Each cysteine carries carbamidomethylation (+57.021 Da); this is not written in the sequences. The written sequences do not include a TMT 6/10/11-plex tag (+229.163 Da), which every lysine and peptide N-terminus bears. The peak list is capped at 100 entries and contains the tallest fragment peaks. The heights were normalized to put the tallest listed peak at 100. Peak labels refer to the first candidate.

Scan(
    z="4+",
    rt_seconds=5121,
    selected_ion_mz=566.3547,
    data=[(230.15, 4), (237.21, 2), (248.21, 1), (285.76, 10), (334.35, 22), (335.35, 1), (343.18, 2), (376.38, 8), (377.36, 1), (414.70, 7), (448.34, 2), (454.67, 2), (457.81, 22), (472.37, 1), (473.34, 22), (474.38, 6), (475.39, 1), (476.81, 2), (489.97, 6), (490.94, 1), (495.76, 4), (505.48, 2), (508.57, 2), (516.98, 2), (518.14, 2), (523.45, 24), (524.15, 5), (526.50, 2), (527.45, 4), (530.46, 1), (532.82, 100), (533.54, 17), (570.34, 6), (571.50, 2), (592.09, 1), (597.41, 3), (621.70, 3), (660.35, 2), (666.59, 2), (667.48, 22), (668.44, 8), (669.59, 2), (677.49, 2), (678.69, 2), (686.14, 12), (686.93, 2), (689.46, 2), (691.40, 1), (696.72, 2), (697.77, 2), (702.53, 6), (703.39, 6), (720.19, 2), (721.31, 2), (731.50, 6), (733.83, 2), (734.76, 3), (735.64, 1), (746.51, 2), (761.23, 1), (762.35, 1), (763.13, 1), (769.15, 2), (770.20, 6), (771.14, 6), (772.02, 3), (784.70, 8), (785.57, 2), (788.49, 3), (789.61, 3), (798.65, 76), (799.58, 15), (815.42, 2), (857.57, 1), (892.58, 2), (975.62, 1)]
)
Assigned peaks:
376.38: y1+
473.34: y2+
237.21: y2++
570.34: y3+
285.76: y3++
667.48: y4+
334.35: y4++
686.14: b6++
457.81: b6+++
734.76: b7++
798.65: b8++
532.82: b8+++
377.36: y1+ isotope
474.38: y2+ isotope
571.50: y3+ isotope
668.44: y4+ isotope
Call: AKKPEEPQPPPK - 0.99
Molecular formula: C93[13C]16H180N20[15N]4O26; Matched intensity: 61%; Bond coverage: 6 of 11; Taxon: Mus musculus; Residues whose order the peaks leave open: A1-E6

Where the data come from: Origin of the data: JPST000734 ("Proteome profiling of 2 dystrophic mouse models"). The specimen is from Mus musculus. Sample details: strain: C57BL/6 background; material: tibialis anterior muscle; health: mixed: healthy and Duchenne muscular dystrophy models; time: 16 weeks of age; multiplexed genotypes: wild type, mdx, mdx52 (3 mice each). Digestion protease: trypsin. Spectra from Q Exactive, fragmentation method CID. Fragment tolerance: 0.5 m/z.